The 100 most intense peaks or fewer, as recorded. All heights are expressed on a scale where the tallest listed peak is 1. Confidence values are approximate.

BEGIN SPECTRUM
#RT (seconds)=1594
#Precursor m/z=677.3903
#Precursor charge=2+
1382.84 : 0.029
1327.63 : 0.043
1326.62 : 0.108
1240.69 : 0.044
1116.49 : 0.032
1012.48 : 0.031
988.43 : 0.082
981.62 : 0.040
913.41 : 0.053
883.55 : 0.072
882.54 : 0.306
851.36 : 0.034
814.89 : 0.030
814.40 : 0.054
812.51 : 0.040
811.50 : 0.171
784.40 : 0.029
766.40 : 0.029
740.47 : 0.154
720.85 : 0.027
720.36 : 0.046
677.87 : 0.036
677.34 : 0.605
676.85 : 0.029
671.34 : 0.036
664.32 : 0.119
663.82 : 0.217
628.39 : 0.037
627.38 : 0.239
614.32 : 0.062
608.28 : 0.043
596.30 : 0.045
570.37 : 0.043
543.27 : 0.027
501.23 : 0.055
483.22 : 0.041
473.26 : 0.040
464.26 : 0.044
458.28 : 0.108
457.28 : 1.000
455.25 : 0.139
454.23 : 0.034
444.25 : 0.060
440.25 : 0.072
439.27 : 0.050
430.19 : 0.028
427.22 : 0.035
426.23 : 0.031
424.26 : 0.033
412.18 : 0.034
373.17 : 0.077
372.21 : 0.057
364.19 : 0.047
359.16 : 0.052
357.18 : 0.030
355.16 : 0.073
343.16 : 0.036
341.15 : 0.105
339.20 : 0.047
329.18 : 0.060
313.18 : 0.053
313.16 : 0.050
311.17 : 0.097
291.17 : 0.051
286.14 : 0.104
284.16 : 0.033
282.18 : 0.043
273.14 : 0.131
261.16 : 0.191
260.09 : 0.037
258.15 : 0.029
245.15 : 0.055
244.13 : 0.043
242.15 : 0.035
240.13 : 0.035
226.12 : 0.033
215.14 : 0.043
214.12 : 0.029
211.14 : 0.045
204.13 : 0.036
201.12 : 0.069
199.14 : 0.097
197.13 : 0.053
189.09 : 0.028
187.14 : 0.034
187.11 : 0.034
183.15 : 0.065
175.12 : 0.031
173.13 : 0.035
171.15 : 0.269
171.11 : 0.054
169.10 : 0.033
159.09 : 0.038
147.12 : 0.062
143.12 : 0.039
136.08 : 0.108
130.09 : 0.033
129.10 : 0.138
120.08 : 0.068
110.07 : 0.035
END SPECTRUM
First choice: IGDSVAAIGIPVNK (confident, 99%)
Monoisotopic mass: 1352.7664 Da | Bond coverage: 12 of 13 | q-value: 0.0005 | Source protein: Cytochrome b-c1 complex subunit 2, mitochondrial (QCR2, P07257) | Organism: Saccharomyces cerevisiae | Neutral mass: 1352.766 Da | Peptide ends: one end was not made by the enzyme | Residues whose order the peaks leave open: P11-V12
Fragment matches:
130.09 y1-NH3
143.12 a2
147.12 y1
171.11 b2
183.15 int IP-CO
197.13 int PV
211.14 int IP
242.15 int VAA
244.13 y2-NH3
258.15 a3
260.09 int GDS
261.16 y2
286.14 b3
311.17 int PVN
329.18 int SVAA
355.16 b4-H2O
359.16 int GDSV
373.17 b4
424.26 int IPVN
439.27 y4-H2O
440.25 y4-NH3
454.23 b5-H2O
457.28 y4
458.28 y4 M+1
543.27 b6
570.37 y5
596.30 b7-H2O
614.32 b7
627.38 y6
628.39 y6 M+1
740.47 y7
811.50 y8
812.51 y8 M+1
882.54 y9
883.55 y9 M+1
1240.69 y13

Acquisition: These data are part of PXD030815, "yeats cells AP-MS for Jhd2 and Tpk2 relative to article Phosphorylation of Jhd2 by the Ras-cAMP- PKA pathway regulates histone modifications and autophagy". The sample was obtained from Saccharomyces cerevisiae. The sample: material: affinity-purified protein complexes from cell lysate; medium: YPD rich medium; time: grown to OD600 1.0; extract: anti-FLAG or IgG bead affinity purification, on-bead trypsin digest. Proteins were proteolysed with trypsin. Fragmentation was carried out by HCD, with Q Exactive HF as the instrument.